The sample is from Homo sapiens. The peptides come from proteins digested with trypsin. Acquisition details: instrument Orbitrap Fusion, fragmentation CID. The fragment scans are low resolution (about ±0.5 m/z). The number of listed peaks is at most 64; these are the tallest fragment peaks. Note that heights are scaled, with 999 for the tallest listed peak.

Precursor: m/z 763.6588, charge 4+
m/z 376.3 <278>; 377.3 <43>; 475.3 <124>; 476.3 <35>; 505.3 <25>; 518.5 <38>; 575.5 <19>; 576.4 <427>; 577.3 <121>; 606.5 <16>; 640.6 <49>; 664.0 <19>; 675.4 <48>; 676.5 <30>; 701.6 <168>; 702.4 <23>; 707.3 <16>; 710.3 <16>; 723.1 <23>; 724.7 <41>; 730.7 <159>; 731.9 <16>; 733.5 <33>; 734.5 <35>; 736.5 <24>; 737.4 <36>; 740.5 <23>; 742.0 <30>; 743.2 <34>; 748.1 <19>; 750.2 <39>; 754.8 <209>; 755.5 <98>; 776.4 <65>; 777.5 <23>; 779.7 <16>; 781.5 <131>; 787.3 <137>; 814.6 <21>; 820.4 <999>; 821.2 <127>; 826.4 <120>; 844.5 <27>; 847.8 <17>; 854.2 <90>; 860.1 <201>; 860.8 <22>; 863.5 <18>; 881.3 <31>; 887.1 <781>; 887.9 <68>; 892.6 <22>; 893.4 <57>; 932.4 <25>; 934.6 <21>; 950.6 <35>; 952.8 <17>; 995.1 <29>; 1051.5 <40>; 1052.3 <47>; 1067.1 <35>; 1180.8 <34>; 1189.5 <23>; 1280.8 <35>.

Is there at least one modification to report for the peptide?
Yes. The peptide carries the following: a TMT 6/10/11-plex tag on the N-terminus and a TMT 6/10/11-plex tag on K24.

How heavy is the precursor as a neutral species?
3050.606 Da, i.e. (m/z − 1.00728) × 4.

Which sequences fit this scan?
(+229.16)-FDGSENRPFSPSPLNNISSTVTVK(+229.16), very strong, 99%

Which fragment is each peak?
  376.3 y1
  475.3 y2
  476.3 y2 iso1
  518.5 b7 2+
  576.4 y3
  577.3 y3 iso1
  675.4 y4
  854.2 y22 3+
  863.5 y6
  887.1 y15 2+
  950.6 y7
  995.1 b16 2+
  1051.5 b17 2+

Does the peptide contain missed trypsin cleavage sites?
No missed cleavages.

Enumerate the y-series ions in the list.
y1, y2, y3, y4, y6, y7, y15 and y22.

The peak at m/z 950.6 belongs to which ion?
Peak m/z 950.6 -> y7: the last 7 residues (SSTVTVK), charge 1+.

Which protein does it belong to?
Telomere-associated protein RIF1 (RIF1, Q5UIP0), residues 1227 to 1250.